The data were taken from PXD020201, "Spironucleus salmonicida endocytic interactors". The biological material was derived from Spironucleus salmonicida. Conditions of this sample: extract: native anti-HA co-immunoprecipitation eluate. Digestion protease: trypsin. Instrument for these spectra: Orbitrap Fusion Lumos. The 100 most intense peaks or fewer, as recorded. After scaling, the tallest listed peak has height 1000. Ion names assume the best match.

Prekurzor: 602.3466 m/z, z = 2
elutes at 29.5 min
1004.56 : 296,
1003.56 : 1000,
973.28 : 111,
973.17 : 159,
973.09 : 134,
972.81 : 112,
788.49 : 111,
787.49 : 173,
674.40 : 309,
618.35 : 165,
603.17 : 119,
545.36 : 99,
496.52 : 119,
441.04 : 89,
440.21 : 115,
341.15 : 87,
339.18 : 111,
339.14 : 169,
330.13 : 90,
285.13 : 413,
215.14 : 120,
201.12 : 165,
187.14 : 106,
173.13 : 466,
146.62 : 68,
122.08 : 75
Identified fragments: 545.36 -> y5; 674.40 -> y6 +E; 787.49 -> y7 +I; 1003.56 -> y9 +SE; 201.12 -> b2 +SI; 173.13 -> a2; 788.49 -> y7 isotope; 1004.56 -> y9 isotope
Peptide: SISEIESVVLK
Confidence in the match: 90%
Competing matches: -
Molecular formula: C53H94N12O19
Calculated mass: 1202.6758 Da
Precursor error: +2.3 ppm
Explained intensity: 53%
Protein: Dynein heavy chain (SS50377_15593, V6LJN2)
Residues: 686-696